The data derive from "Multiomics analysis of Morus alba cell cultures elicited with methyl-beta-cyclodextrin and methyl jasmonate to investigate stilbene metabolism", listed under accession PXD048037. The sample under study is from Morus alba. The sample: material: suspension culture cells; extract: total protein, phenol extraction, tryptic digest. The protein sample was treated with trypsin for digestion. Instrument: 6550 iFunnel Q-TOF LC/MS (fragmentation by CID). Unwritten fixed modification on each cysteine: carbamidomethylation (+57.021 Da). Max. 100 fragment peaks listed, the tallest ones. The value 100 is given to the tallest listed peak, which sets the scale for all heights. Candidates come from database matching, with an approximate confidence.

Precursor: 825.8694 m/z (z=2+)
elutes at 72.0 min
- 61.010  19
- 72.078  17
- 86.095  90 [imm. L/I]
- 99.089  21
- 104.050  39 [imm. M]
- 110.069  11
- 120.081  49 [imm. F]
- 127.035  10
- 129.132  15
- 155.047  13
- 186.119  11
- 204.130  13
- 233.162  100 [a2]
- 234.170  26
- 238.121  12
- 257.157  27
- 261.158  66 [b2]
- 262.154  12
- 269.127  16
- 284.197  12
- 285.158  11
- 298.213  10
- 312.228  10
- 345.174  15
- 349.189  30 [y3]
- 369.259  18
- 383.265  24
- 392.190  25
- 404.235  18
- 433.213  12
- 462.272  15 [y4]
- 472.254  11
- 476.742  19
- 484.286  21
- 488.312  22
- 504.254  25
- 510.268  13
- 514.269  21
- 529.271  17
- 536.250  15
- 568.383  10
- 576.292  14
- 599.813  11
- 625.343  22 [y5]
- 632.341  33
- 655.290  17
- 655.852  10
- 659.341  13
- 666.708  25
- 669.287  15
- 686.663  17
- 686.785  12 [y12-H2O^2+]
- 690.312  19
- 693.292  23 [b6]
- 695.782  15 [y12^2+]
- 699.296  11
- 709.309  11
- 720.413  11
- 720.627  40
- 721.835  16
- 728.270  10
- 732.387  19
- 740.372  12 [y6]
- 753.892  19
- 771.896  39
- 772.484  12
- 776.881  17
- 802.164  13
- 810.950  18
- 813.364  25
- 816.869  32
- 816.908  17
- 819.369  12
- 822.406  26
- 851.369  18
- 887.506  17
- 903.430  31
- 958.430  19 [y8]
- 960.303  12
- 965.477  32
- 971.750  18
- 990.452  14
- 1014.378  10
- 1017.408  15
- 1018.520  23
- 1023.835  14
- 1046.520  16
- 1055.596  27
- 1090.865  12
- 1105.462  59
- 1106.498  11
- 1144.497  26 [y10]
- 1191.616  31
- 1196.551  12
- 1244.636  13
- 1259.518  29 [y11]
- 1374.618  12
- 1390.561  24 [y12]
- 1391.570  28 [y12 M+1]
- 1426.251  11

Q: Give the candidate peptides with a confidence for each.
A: FIMDGEMSDYIMAK [99%]

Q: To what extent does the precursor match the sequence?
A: m/z (calc) = 825.8642; error = +6.2 ppm.

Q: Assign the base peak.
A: That's a2 at m/z 233.162, in other words the first 2 residues (FI), charge 1+, minus CO.